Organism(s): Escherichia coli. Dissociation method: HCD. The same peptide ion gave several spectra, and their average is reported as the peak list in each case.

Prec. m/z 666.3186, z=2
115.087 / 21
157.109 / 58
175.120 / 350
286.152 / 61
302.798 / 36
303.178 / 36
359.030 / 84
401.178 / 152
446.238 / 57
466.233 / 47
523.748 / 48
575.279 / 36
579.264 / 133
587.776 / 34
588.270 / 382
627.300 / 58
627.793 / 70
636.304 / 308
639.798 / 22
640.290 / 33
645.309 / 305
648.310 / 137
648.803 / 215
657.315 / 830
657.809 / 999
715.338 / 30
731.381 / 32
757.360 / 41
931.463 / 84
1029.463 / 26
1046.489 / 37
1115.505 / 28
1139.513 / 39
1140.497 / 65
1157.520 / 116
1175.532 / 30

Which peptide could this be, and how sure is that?
REDAEREAAER
Conf.: 99%

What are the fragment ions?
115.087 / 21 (unassigned)
157.109 / 58 (y1-H2O)
175.120 / 350 (y1)
286.152 / 61 (b2)
302.798 / 36 (unassigned)
303.178 / 36 (unassigned)
359.030 / 84 (unassigned)
401.178 / 152 (b3)
446.238 / 57 (y4)
466.233 / 47 (y8^2+)
523.748 / 48 (y9^2+)
575.279 / 36 (y5)
579.264 / 133 (b10^2+)
587.776 / 34 (unassigned)
588.270 / 382 (y10^2+)
627.300 / 58 (unassigned)
627.793 / 70 (unassigned)
636.304 / 308 (unassigned)
639.798 / 22 (unassigned)
640.290 / 33 (unassigned)
645.309 / 305 (unassigned)
648.310 / 137 (unassigned)
648.803 / 215 (unassigned)
657.315 / 830 (parent-H2O^2+)
657.809 / 999 (parent-NH3^2+)
715.338 / 30 (unassigned)
731.381 / 32 (y6)
757.360 / 41 (b6)
931.463 / 84 (y8)
1029.463 / 26 (y9-NH3)
1046.489 / 37 (y9)
1115.505 / 28 (unassigned)
1139.513 / 39 (b10-H2O)
1140.497 / 65 (b10-NH3)
1157.520 / 116 (b10)
1175.532 / 30 (y10)